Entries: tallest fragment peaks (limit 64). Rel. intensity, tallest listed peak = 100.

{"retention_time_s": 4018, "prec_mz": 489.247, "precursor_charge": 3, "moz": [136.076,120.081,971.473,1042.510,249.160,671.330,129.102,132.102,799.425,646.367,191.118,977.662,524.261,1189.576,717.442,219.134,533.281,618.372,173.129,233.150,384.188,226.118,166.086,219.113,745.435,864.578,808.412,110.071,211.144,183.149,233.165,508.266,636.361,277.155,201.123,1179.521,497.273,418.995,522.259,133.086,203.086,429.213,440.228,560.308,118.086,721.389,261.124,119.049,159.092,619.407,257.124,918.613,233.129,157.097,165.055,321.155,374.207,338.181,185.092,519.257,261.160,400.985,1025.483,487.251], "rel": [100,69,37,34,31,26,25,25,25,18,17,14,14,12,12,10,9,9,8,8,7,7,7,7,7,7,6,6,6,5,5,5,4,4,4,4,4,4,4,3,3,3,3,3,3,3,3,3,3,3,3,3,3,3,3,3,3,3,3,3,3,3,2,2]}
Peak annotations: 338.18 is y2 +RY; 524.26 is y3 +W; 671.33 is y4 +F; 799.43 is y5 +K; 971.47 is y7 +GD; 1042.51 is y8 +A; 1189.58 is y9 +F; 277.16 is b2 +YI; 321.16 is y2-NH3; 1025.48 is y8-NH3; 249.16 is a2; 191.12 is int(FA-CO); 219.11 is int(FA); 233.17 is int(IF-CO); 261.16 is int(IF); 120.08 is imm(F); 136.08 is imm(Y); 159.09 is imm(W)
Proposed peptide: YIFAGDKFWRY
Confidence in the match: very strong, 99%
Modifications: none
Molecular formula: C74H96N16O16
Calculated monoisotopic mass: 1464.7190 Da
Share of listed intensity explained: 58%
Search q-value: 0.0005
Protein match: 72 kDa type IV collagenase (MMP2, P08253)
Observed mass: 1464.719 Da
Order not fixed by the main ion series: Y1-I2, G5-D6, R10-Y11

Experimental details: Derived from Homo sapiens. Experimental condition: material: lung tumor tissue; clinical group: non-small cell lung carcinoma; extract: MHC class I immunoprecipitation (W6/32), eluted peptides. Sample preparation did not include digestion with a protease. Instrument of acquisition: orbitrap.